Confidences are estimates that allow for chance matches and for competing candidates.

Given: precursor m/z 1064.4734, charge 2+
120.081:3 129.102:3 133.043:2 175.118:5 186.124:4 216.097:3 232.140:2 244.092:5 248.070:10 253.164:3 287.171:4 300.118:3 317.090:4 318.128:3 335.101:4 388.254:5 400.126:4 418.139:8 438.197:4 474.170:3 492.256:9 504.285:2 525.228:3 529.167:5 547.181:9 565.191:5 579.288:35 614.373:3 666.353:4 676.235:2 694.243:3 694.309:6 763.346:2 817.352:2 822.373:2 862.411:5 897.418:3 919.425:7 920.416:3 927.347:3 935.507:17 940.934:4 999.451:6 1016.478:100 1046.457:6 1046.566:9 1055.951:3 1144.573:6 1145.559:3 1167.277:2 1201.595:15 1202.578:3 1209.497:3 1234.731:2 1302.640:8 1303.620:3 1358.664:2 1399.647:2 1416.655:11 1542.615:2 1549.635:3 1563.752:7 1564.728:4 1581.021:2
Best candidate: SC[+57.0215]STEFNTGKPPQDSPYGR, probability 0.99
Theoretical neutral mass: 2126.9327 Da; Mass error: -0.2 ppm; Intensity explained: 72%; Cleavages seen: 14 of 18; Organism: Homo sapiens
Assignments:
y1 175.12
y2 232.14
y4 492.26
y5 579.29
y6 694.31
y7 822.37
y8 919.43
y9 1016.48
y10 1144.57
y11 1201.60
y12 1302.64
y14 1563.75
y16++ 897.42
y17++ 940.93
b2 248.07
b3 335.10
b5 565.19
b8 927.35
y9-NH3 999.45
y13-NH3 1399.65
b3-H2O 317.09
b4-H2O 418.14
b5-H2O 547.18
b6-H2O 694.24
prec-NH3++ 1055.95
internal GK 186.12
internal NT 216.10
internal QD 244.09
internal TGK 287.17
internal DSP 300.12
internal STE 318.13
internal PPQD 438.20
internal PPQDS 525.23
imm. F 120.08
imm. C(cam) 133.04

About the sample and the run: Origin (species): Homo sapiens. The sample: clinical group: histologically normal; time: adult; material: retina; extract: basic reversed-phase peptide fractionation; method: basic reversed-phase fractionation, LTQ Orbitrap Elite; fraction: 20. The experiment used HCD for fragmentation.